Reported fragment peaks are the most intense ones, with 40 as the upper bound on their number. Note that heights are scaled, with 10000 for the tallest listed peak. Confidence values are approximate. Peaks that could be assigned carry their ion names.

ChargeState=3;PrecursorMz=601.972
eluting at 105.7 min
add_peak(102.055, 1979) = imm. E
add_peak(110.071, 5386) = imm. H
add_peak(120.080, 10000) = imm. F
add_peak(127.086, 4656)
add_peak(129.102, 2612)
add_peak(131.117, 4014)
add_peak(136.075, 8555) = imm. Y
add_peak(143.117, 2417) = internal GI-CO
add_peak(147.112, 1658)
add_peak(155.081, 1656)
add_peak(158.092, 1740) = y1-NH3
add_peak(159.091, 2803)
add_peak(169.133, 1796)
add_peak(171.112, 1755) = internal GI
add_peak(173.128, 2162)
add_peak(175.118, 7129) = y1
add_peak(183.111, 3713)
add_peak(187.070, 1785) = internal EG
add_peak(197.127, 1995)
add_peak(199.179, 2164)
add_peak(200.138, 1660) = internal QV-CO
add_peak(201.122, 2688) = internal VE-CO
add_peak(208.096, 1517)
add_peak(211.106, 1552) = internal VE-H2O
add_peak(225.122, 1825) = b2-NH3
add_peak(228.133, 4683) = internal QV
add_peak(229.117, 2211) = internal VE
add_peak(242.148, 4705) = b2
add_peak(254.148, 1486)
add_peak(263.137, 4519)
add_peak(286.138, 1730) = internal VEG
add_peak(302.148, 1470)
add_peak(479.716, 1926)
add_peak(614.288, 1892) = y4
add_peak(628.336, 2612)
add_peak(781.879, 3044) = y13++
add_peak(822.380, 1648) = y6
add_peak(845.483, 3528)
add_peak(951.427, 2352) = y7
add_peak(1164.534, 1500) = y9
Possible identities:
  LQVEGINVEAHFYER	0.90
PTMs: none
Monoisotopic mass: 1802.8951 Da
Share of listed intensity explained: 61%
Cleavages seen: 6 of 14
Protein's organism: Brugia malayi
Observed mass: 1802.894 Da
Order taken from the database: L1-Q2, V3-I6, N7-V8, A10-H11, F12-E14

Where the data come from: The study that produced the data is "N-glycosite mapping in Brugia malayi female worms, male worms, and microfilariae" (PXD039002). Sample organism: Brugia malayi. Sample details: material: microfilariae; time: microfilariae; treatment: PNGase F deglycosylation in 18O water; extract: total tryptic peptides (no enrichment). Proteins were digested with trypsin. How were the spectra acquired? On Q Exactive, using HCD.